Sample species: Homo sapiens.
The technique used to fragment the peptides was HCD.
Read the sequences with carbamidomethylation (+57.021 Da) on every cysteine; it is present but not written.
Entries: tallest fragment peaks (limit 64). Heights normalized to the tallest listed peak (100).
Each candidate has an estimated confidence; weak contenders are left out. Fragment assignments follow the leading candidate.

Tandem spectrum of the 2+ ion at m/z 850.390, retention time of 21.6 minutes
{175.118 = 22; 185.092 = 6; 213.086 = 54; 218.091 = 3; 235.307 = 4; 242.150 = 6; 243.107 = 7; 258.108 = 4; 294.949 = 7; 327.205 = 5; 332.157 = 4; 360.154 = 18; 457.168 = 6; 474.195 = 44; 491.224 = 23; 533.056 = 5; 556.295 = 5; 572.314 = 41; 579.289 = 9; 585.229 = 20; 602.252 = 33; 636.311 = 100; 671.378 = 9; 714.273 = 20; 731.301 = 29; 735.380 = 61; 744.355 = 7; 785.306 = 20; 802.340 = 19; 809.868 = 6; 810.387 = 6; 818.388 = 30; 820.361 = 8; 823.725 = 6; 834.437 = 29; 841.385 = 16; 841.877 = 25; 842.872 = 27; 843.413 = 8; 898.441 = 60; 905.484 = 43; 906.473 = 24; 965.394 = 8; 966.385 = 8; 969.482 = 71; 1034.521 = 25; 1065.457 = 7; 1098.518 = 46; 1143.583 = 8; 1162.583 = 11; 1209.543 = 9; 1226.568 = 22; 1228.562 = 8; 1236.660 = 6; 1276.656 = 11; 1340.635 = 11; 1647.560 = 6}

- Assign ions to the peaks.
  {"175.118": "y1", "579.289": "y5", "636.311": "y6", "735.380": "y7", "898.441": "y8", "969.482": "y9", "1098.518": "y10", "1226.568": "y11", "1340.635": "y12", "744.355": "y13^2", "213.086": "b2", "360.154": "b3", "474.195": "b4", "602.252": "b5", "731.301": "b6", "802.340": "b7", "965.394": "b8", "572.314": "y6-CH4SO", "671.378": "y7-CH4SO", "905.484": "y9-CH4SO", "1034.521": "y10-CH4SO", "1162.583": "y11-CH4SO", "1209.543": "y11-NH3", "457.168": "b4-NH3", "585.229": "b5-NH3", "714.273": "b6-NH3", "785.306": "b7-NH3", "185.092": "a2", "332.157": "a3", "818.388": "precursor-CH4SO^2", "841.385": "precursor-H2O^2", "841.877": "precursor-NH3^2", "243.107": "NQ internal", "258.108": "QE internal"}

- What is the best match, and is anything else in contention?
  PDFNQEAYVGGTM[Oxidation]VR (99%)

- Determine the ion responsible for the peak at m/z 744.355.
  The ion observed at m/z 744.355 is y13^2. It represents the last 13 residues (FNQEAYVGGTMVR), charge 2+.